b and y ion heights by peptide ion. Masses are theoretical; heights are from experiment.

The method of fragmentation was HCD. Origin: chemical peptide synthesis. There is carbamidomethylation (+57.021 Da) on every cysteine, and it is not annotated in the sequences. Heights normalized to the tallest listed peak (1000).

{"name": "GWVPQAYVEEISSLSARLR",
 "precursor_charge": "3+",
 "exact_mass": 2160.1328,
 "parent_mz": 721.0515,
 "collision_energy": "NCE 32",
 "data": [[909.989, 1000, "y16²⁺"], [244.108, 286, "b2"], [797.433, 205, "y14²⁺"], [861.463, 115, "y15²⁺"], [761.915, 77, "y13²⁺"], [959.523, 73, "y17²⁺"], [680.383, 39, "y12²⁺"], [630.849, 36, "y11²⁺"], [175.119, 33, "y1"], [501.806, 24, "y9²⁺"]]}

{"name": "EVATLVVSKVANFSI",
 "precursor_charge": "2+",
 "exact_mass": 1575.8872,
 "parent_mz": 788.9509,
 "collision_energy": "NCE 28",
 "data": [[964.546, 1000, "y9"], [1063.615, 902, "y10"], [865.478, 674, "y8"], [514.287, 426, "b5"], [613.356, 416, "b6"], [219.134, 405, "y2"], [229.118, 362, "b2"], [723.404, 357, "b14²⁺"], [401.203, 287, "b4"], [1176.699, 270, "y11"], [1097.656, 269, "b11"], [300.155, 253, "b3"], [778.446, 225, "y7"], [1211.699, 206, "b12"], [1277.746, 176, "y12"], [712.424, 168, "b7"], [366.202, 162, "y3"], [679.888, 160, "b13²⁺"], [1026.619, 153, "b10"], [1348.783, 103, "y13"], [132.102, 100, "y1"], [606.353, 68, "b12²⁺"], [480.245, 64, "y4"], [799.456, 53, "b8"], [1358.768, 42, "b13"], [551.282, 42, "y5"], [927.551, 34, "b9"], [464.279, 32, "b9²⁺"]]}

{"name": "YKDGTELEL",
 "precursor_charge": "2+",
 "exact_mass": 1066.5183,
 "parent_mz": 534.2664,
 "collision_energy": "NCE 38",
 "data": [[132.102, 1000, "y1"], [694.304, 332, "b6"], [292.166, 173, "b2"], [407.193, 136, "b3"], [807.388, 131, "b7"], [565.262, 67, "b5"], [936.431, 51, "b8"], [261.145, 49, "y2"], [347.656, 32, "b6²⁺"], [904.462, 27, "y8"], [464.214, 26, "b4"], [661.340, 19, "y6"], [283.134, 14, "b5²⁺"]]}

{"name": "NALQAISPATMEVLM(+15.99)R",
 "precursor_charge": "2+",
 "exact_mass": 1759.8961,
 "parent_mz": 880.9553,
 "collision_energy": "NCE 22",
 "data": [[1150.559, 1000, "y10"], [1063.527, 686, "y9"], [498.267, 387, "b5"], [1263.644, 318, "y11"], [611.351, 313, "b6"], [1334.681, 267, "y12"], [299.171, 182, "b3"], [698.383, 178, "b7"], [1462.739, 137, "y13"], [427.230, 119, "b4"], [731.873, 115, "y13²⁺"], [788.415, 87, "y14²⁺"], [186.087, 45, "b2"], [663.349, 43, "y5"], [435.238, 37, "y3"], [322.154, 29, "y2"], [175.119, 25, "y1"], [794.390, 24, "y6"], [966.475, 24, "y8"], [534.307, 19, "y4"]]}

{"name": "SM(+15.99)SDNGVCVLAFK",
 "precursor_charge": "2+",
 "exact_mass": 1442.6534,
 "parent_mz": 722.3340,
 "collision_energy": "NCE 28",
 "data": [[1209.593, 1000, "y11"], [235.075, 672, "b2"], [737.401, 497, "y6"], [365.218, 494, "y3"], [893.491, 405, "y8"], [294.181, 394, "y2"], [478.302, 349, "y4"], [1007.534, 317, "y9"], [1122.561, 222, "y10"], [147.113, 191, "y1"], [836.470, 135, "y7"], [322.107, 122, "b3"], [577.371, 113, "y5"], [437.134, 107, "b4"], [551.177, 71, "b5"], [678.818, 42, "y12²⁺"], [707.266, 38, "b7"], [608.198, 30, "b6"], [966.366, 30, "b9"], [1150.487, 28, "b11"], [1079.450, 14, "b10"], [867.297, 14, "b8"]]}

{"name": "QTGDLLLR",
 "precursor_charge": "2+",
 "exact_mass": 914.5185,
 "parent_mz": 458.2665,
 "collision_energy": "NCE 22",
 "data": [[401.287, 1000, "y3"], [288.203, 990, "y2"], [686.420, 692, "y6"], [514.371, 567, "y4"], [175.119, 427, "y1"], [230.114, 192, "b2"], [787.467, 141, "y7"], [629.398, 126, "y5"], [343.713, 57, "y6²⁺"], [394.237, 40, "y7²⁺"], [257.689, 34, "y4²⁺"], [402.162, 20, "b4"], [315.203, 15, "y5²⁺"], [287.135, 6, "b3"], [628.330, 6, "b6"], [515.246, 5, "b5"]]}

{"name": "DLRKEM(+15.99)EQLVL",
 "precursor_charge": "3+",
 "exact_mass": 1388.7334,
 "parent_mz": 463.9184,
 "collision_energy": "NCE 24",
 "data": [[580.292, 1000, "b9²⁺"], [132.102, 797, "y1"], [629.827, 638, "b10²⁺"], [523.750, 387, "b8²⁺"], [581.318, 156, "y9²⁺"], [229.118, 84, "b2"], [231.170, 77, "y2"], [385.219, 67, "b3"], [642.357, 30, "b5"], [637.860, 26, "y10²⁺"], [459.721, 21, "b7²⁺"]]}

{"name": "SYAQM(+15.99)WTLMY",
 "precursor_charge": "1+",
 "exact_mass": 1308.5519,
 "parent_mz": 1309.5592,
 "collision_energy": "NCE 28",
 "data": [[597.234, 1000, "b5"], [997.445, 796, "b8"], [884.361, 670, "b7"], [450.198, 563, "b4"], [783.313, 493, "b6"], [1128.485, 429, "b9"], [251.103, 281, "b2"], [860.368, 190, "y6"], [713.333, 188, "y5"]]}